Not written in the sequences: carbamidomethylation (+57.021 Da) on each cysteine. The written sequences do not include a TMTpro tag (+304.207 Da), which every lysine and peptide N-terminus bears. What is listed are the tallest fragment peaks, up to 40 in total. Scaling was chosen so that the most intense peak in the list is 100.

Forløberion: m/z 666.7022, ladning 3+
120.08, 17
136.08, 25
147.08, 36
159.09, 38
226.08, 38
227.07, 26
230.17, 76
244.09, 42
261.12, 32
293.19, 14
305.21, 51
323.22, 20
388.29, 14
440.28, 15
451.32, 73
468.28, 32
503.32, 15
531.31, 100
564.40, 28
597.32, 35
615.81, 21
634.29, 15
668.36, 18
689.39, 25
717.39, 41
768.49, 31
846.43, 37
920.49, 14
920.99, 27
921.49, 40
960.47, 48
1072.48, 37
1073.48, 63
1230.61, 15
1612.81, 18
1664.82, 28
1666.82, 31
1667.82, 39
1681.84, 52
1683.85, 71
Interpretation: YEAQRYDGFLK - 0.99
Elemental formula: C80[13C]14H142N18[15N]4O25
Precursor mass error: -1.0 ppm
Matched intensity: 26%
Cleavages seen: 6 of 10
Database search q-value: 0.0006
Protein match: Iron-sulfur clusters transporter ABCB7, mitochondrial (Abcb7, Q704E8)
Location: 351-361
Protein's organism: Rattus norvegicus
Observed mass: 1997.085 Da
Residues the ladder does not order: Q4-D7, G8-F9
Matched peaks:
120.08, 17 immonium F
136.08, 25 immonium Y
147.08, 36 unknown
159.09, 38 unknown
226.08, 38 unknown
227.07, 26 unknown
230.17, 76 unknown
244.09, 42 unknown
261.12, 32 unknown
293.19, 14 unknown
305.21, 51 tag ion
323.22, 20 unknown
388.29, 14 unknown
440.28, 15 a1
451.32, 73 y1
468.28, 32 b1
503.32, 15 unknown
531.31, 100 unknown
564.40, 28 y2
597.32, 35 b2
615.81, 21 b7(2+)
634.29, 15 unknown
668.36, 18 b3
689.39, 25 unknown
717.39, 41 unknown
768.49, 31 y4
846.43, 37 unknown
920.49, 14 unknown
920.99, 27 unknown
921.49, 40 unknown
960.47, 48 unknown
1072.48, 37 unknown
1073.48, 63 unknown
1230.61, 15 b7
1612.81, 18 unknown
1664.82, 28 unknown
1666.82, 31 unknown
1667.82, 39 unknown
1681.84, 52 unknown
1683.85, 71 unknown

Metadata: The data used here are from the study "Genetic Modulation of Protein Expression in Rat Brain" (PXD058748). Species sampled: Rattus norvegicus. Conditions of this sample: material: whole brain. Digestion: trypsin. Note that the data were acquired on Orbitrap Fusion with HCD fragmentation.